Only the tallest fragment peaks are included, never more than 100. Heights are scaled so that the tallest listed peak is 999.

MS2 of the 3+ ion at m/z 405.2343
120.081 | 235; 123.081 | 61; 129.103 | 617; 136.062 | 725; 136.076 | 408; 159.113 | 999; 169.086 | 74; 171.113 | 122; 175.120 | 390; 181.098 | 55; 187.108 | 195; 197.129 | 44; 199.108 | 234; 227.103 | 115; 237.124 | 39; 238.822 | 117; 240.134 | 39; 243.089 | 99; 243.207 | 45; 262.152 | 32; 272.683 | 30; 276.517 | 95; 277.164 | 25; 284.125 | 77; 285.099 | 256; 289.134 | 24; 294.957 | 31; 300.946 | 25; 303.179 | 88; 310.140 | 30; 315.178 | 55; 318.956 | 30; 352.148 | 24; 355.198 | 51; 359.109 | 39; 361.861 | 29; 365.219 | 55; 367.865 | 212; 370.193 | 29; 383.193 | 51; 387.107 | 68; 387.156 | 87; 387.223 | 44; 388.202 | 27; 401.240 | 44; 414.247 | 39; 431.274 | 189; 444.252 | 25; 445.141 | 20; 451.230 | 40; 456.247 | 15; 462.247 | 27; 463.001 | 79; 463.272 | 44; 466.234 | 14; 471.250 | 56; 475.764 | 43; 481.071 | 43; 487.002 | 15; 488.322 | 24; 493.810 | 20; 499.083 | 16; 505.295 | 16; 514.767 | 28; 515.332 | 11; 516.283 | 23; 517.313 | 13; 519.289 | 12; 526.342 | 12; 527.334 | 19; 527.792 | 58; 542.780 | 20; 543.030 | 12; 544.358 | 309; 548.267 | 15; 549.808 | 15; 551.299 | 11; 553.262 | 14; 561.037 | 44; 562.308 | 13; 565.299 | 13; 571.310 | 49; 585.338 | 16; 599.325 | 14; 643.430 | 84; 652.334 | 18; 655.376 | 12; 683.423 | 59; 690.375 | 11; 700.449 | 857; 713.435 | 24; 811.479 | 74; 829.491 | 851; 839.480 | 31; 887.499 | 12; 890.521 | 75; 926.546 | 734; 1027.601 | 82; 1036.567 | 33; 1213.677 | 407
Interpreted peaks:
- a(2), 159.113
- int TP-CO, 171.113
- y(1), 175.120
- int TP-H2O, 181.098
- b(2), 187.108
- int TP, 199.108
- int PE, 227.103
- y(4)++, 272.683
- int PEG, 284.125
- y(2), 303.179
- int PEGV, 383.193
- y(3)-NH3, 414.247
- y(3), 431.274
- y(9)-H2O++, 505.295
- y(4)-NH3, 527.334
- y(4), 544.358
- b(6)-H2O, 553.262
- y(5), 643.430
- b(7)-H2O, 652.334
- y(6)-NH3, 683.423
- y(6), 700.449
- y(7)-H2O, 811.479
- y(7), 829.491
- y(8), 926.546
- y(9), 1027.601
Sequence: SVTPEGVIKQR (prob. 99%)
Modifications: none; Elemental formula: C52H92N16O17; Calculated monoisotopic mass: 1212.6826 Da; Share of listed intensity explained: 52%; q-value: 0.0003; Precursor neutral mass: 1212.681 Da

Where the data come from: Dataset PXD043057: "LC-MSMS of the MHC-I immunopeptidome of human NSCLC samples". The material is from Homo sapiens. Recorded for this sample: material: lung tumor tissue; clinical group: non-small cell lung carcinoma; extract: MHC class I immunoprecipitation (W6/32), eluted peptides. The peptides were measured without protease digestion. Instrument = orbitrap.